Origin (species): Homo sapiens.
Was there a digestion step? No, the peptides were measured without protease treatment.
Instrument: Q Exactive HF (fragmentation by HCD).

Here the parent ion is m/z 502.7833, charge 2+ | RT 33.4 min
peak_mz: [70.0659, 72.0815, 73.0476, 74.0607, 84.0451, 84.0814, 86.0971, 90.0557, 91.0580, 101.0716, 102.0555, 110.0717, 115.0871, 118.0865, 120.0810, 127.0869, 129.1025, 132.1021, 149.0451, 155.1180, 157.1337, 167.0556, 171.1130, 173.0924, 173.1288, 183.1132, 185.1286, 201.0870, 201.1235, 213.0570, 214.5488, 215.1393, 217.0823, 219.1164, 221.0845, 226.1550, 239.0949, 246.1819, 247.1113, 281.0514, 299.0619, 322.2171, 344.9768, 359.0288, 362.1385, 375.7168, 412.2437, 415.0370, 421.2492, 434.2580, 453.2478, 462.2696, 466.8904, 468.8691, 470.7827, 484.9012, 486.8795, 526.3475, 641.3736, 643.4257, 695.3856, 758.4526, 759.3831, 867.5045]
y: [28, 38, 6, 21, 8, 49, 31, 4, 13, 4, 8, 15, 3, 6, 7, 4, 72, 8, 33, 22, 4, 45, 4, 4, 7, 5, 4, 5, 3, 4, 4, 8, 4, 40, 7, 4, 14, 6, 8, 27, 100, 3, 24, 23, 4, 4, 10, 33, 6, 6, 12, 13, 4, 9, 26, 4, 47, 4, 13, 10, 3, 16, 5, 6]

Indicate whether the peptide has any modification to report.
Yes. Mods: oxidation on M1.

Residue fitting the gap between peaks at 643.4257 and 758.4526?
It works out to 115.0269, which fits aspartate (D) (residue mass 115.0269).

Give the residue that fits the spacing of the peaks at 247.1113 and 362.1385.
gap=115.0272; residue=aspartate (D); residue mass=115.0269

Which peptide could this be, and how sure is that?
M(+15.99)VDLRGAKV
Probability correct: 95%

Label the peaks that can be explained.
72.0815 imm(V) | 84.0814 imm(K-NH3) | 86.0971 imm(L/I) | 118.0865 y1 | 183.1132 b2-CH4SO | 219.1164 a2 | 246.1819 y2 | 247.1113 b2 | 322.2171 y6^2 | 362.1385 b3 | 470.7827 prec-CH4SO^2 | 643.4257 y6 | 695.3856 b7-CH4SO | 758.4526 y7 | 759.3831 b7

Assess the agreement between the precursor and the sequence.
Theoretical m/z = 502.7815, thus error = +3.6 ppm.

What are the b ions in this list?
b2, b3 and b7.

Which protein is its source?
Dachshund homolog 1 (DACH1, Q9UI36), residues 190 to 198.